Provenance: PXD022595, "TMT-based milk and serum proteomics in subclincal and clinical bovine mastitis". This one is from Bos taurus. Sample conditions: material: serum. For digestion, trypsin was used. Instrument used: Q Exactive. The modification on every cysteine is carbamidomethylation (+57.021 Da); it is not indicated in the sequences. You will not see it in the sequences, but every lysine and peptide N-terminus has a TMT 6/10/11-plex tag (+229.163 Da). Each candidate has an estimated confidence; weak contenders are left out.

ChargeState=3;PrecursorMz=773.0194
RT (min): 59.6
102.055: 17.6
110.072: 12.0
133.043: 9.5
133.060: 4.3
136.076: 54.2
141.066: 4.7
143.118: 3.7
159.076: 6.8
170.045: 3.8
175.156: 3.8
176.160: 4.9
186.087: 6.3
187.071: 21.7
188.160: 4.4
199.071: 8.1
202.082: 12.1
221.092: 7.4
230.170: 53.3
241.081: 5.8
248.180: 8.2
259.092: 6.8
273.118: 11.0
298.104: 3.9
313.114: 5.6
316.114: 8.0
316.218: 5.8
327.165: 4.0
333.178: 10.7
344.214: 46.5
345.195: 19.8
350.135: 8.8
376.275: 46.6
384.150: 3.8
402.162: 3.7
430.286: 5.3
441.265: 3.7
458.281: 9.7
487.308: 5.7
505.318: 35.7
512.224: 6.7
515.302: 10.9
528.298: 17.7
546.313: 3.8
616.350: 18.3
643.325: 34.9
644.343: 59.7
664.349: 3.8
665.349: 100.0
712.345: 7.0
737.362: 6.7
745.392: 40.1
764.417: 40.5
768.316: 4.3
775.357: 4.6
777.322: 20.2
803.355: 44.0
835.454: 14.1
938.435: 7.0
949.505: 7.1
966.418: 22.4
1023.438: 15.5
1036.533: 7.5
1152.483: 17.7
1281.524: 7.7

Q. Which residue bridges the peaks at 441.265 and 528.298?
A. Between the peaks lies a gap of 87.033, matching serine (S), for which the residue mass is 87.032.

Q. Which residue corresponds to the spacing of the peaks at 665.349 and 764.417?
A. gap=99.068; residue=valine (V); residue mass=99.068

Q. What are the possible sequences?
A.
  NPSN(+0.98)CYGEESNAVCEK: 0.99

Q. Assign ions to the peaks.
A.
m/z 665.349: y3
m/z 136.076: imm(Y)
m/z 230.170: whole tag
m/z 376.275: y1
m/z 344.214: b1
m/z 803.355: b5
m/z 764.417: y4
m/z 505.318: y2
m/z 643.325: b4
m/z 966.418: b6
m/z 187.071: internal GE
m/z 1152.483: b8
m/z 528.298: b3
m/z 102.055: imm(E)
m/z 1023.438: b7
m/z 835.454: y5
m/z 202.082: internal SN
m/z 273.118: internal SNA
m/z 333.178: y3^2
m/z 133.043: imm(C(cam))
m/z 350.135: internal YGE
m/z 316.114: internal GEE
m/z 1281.524: b9
m/z 1036.533: y7
m/z 221.092: internal YG
m/z 949.505: y6
m/z 259.092: internal EE
m/z 159.076: internal GE-28
m/z 186.087: internal NA
m/z 316.218: a1
m/z 241.081: internal EE-18
m/z 487.308: y2-18
m/z 775.357: a5
m/z 298.104: internal GEE-18
m/z 441.265: b2
m/z 402.162: internal ESNA